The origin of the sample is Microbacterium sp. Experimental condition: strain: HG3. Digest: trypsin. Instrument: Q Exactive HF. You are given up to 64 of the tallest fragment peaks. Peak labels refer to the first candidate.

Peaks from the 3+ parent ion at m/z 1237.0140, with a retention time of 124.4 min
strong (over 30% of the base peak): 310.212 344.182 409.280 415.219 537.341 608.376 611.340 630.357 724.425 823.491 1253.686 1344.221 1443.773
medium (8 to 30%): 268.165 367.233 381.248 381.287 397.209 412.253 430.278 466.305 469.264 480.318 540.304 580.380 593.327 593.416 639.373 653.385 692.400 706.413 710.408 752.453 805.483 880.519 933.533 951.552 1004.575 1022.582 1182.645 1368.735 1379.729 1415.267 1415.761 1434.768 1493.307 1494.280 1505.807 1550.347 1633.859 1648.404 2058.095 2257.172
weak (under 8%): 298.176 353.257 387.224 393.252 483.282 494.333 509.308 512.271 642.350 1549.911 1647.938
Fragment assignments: 430.278 y4, 630.357 y6, 1182.645 y11, 1253.686 y12, 1344.221 y26 2+, 1379.729 y27 2+, 1415.267 y28 2+, 1443.773 y29 2+, 1493.307 y30 2+, 344.182 b3, 415.219 b4, 512.271 b5, 611.340 b6, 724.425 b7, 823.491 b8, 880.519 b9, 951.552 b10, 1022.582 b11, 1434.768 y29-H2O 2+, 397.209 b4-H2O, 593.327 b6-H2O, 706.413 b7-H2O, 805.483 b8-H2O, 933.533 b10-H2O, 1004.575 b11-H2O, 387.224 a4, 268.165 int APV, 298.176 int PLS, 310.212 int PVL, 381.248 int LAPV, 409.280 int PVLV, 466.305 int PVLVG, 537.341 int PVLVGA, 1415.761 y28 2+ isotope
Matches:
- TELAPVLVGAAPLSPADVVAVVRDDAPVQLDAEALAR | 90%
Theoretical neutral mass: 3708.0098 Da
Precursor error: +2.8 ppm
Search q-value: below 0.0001
Order not fixed by the main ion series: T1-L3, P12-D25, P27-D31, A32-E33, A34-R37